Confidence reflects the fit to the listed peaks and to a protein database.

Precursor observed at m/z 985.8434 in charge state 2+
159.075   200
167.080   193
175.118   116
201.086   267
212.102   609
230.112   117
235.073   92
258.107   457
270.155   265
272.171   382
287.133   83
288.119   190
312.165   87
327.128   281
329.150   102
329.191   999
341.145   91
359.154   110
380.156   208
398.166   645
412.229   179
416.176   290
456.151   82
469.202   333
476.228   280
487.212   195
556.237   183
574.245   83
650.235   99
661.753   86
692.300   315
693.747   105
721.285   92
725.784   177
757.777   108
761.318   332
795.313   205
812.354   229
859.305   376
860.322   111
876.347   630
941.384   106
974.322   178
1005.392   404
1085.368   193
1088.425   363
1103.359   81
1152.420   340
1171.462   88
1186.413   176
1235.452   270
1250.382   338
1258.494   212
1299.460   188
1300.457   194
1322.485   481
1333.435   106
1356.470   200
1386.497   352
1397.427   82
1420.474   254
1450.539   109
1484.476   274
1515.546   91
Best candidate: ASAEGASM(+15.99)M(+15.99)EDS(+79.97)SEM(+15.99)GPR
Certainty: 85%
Other candidates: ASAEGASM(+15.99)M(+15.99)EDSS(+79.97)EM(+15.99)GPR, 10%
The doubt is over which residue is modified.
PTMs: oxidation on M8, oxidation on M9, phosphorylation on S12 and oxidation on M15
Matched intensity: 75%
Backbone bonds with an ion: 15 of 17
Precursor neutral mass: 1969.672 Da
Residues the ladder does not order: A1-S2, S13-E14
Peak annotations, assuming the first: y1 175.118, y2 272.171, y3 329.191, y4 476.228, y6 692.300, y7 859.305, y8 974.322, y9 1103.359, y10 1250.382, y11 1397.427, y12 1484.476, b2 159.075, b3 230.112, b4 359.154, b5 416.176, b6 487.212, b7 574.245, b8 721.285, y3-NH3 312.165, y4-CH4SO 412.229, y7-H3PO4 761.318, y8-H3PO4 876.347, y9-H3PO4 1005.392, y9-H2O 1085.368, y10-H3PO4 1152.420, y10-CH4SO 1186.413, y11-H3PO4 1299.460, y11-CH4SO 1333.435, y11-H3PO4++ 650.235, y12-H3PO4 1386.497, y12-CH4SO 1420.474, y12-H3PO4++ 693.747, y14-H3PO4++ 757.777, b3-H2O 212.102, b4-H2O 341.145, b5-H2O 398.166, b6-H2O 469.202, b7-H2O 556.237, int(AE) 201.086, int(SM(+15.99)) 235.073, int(AEG) 258.107, int(SAE) 288.119, y7 M+1 860.322, y11-H3PO4 M+1 1300.457

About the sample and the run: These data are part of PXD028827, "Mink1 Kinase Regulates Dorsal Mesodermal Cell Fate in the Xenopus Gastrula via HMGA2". Sample organism: Xenopus tropicalis. The sample: material: whole embryo lysate, soluble fraction; genotype: wild type; treatment: uninjected control; time: stage 10. Instrument used: LTQ Orbitrap Elite.